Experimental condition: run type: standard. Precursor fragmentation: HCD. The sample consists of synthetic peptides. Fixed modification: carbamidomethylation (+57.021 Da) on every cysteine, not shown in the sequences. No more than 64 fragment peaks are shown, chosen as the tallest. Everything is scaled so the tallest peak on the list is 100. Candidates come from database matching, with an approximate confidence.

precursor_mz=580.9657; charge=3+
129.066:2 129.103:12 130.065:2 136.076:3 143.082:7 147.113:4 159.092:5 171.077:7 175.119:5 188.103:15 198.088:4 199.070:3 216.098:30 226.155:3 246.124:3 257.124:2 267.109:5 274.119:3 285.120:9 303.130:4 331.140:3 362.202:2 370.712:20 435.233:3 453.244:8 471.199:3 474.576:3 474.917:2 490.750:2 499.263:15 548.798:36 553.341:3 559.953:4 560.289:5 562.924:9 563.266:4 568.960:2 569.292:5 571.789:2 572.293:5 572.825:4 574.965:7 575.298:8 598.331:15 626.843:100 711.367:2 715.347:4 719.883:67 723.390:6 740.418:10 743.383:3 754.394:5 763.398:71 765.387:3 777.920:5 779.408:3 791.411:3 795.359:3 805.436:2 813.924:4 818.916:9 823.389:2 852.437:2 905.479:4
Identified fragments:
- y1, 175.119
- y7, 740.418
- y7^2, 370.712
- y8^2, 435.233
- y9^2, 499.263
- y10^2, 548.798
- y11^2, 598.331
- y12^2, 626.843
- y13^2, 719.883
- y14^2, 763.398
- y15^2, 813.924
- b2, 216.098
- b3, 303.130
- y7-NH3, 723.390
- y7-NH3^2, 362.202
- y8-NH3, 852.437
- y9-NH3^2, 490.750
- y13-NH3^2, 711.367
- y14-H2O^2, 754.394
- b2-H2O, 198.088
- b2-NH3, 199.070
- b3-H2O, 285.120
- b4-H2O, 471.199
- a2, 188.103
- parent-H2O^3, 574.965
- int. SW-CO, 246.124
- int. SW, 274.119
- int. SWG, 331.140
- Imm-W, 159.092
- parent-H2O^3+i, 575.298
Proposed peptides:
1) NTSWGVVQEPPGRASR: 99%
Modified residues: none; Monoisotopic mass: 1739.8703 Da; Mass error: +2.8 ppm; Explained intensity: 76%; Bond coverage: 10 of 15; Measured neutral mass: 1739.875 Da; Residues whose order the peaks leave open: P10-S15